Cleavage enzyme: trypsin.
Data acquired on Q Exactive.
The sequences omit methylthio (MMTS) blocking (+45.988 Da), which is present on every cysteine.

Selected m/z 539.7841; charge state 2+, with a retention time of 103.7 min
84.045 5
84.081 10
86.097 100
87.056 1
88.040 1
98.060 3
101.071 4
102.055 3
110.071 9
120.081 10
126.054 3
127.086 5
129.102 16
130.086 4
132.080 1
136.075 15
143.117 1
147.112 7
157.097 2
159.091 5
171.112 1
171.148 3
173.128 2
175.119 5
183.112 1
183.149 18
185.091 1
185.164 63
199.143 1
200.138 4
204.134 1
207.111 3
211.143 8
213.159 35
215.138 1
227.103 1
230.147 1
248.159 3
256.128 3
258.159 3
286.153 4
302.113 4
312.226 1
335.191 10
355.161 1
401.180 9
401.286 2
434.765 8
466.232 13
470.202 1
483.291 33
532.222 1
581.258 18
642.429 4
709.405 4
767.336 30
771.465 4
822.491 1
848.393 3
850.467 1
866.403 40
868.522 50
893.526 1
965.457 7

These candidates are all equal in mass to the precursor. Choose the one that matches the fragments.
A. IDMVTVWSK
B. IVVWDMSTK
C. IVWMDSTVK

B
The b and y ions that match come to 2 for A, 9 for B and 4 for C.

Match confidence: high
Assignments: 147.112 -> y(1), 248.159 -> y(2), 335.191 -> y(3), 466.232 -> y(4), 581.258 -> y(5), 767.336 -> y(6), 866.403 -> y(7), 213.159 -> b(2), 312.226 -> b(3), 129.102 -> y(1)-H2O, 130.086 -> y(1)-NH3, 230.147 -> y(2)-H2O, 848.393 -> y(7)-H2O, 185.164 -> a(2), 171.148 -> VV-CO internal, 199.143 -> VV internal, 258.159 -> VW-CO internal, 286.153 -> VW internal, 302.113 -> WD internal, 401.180 -> VWD internal, 532.222 -> VWDM internal, 84.081 -> K-NH3 immonium, 86.097 -> L/I immonium, 88.040 -> D immonium, 159.091 -> W immonium
Looks chimeric with: LPPEQILLR/2 at m/z 539.84, with 175.119 -> y(1), 211.143 -> b(2), 401.286 -> y(3), 642.429 -> y(5), 771.465 -> y(6), 868.522 -> y(7)